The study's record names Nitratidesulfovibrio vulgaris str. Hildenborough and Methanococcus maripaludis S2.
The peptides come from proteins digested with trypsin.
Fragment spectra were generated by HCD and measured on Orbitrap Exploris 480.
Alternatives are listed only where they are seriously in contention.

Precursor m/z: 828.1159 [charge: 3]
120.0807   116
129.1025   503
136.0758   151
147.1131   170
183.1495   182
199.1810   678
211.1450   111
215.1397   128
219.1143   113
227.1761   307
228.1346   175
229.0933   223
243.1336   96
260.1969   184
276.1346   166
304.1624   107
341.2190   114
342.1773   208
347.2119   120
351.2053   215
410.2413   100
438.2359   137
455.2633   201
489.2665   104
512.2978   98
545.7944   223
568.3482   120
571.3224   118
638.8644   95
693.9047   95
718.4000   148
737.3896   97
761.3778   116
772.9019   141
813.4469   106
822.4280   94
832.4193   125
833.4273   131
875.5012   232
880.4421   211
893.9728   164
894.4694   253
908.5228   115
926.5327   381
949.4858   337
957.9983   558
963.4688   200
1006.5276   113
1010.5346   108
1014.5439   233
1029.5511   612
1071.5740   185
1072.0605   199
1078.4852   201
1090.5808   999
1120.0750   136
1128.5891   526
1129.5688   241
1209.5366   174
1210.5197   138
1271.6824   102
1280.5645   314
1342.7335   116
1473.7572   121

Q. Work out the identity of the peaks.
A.
147.1131	y1 +K
260.1969	y2 +L
718.4000	y6
833.4273	y7 +D
1029.5511	y9 +PV
1271.6824	y11 +NK
1342.7335	y12 +A
1473.7572	y13 +M
737.3896	y13^2
772.9019	y14^2 +A
893.9728	y16^2 +EL
957.9983	y17^2 +Q
1014.5439	y18^2 +I
1071.5740	y19^2 +N
1128.5891	y20^2 +N
227.1761	b2 +LL
341.2190	b3 +N
455.2633	b4 +N
568.3482	b5 +I
129.1025	y1-H2O
949.4858	y17-NH3^2
1120.0750	y20-NH3^2
438.2359	b4-NH3
199.1810	a2
822.4280	precursor-NH3^3
228.1346	int. LN
229.0933	int. NN
342.1773	int. LNN
894.4694	y16^2 13C

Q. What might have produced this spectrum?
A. LLNNIQELAMANKPVDSEIELK - 99%
Likely co-fragmented peptide: EIIKNTNLPIGTVPIYEVGVDAK, 3+, precursor 828.47. Ions: b2 243.1336, y5 489.2665, b7 813.4469, y8 880.4421, b8 926.5327, y10 1090.5808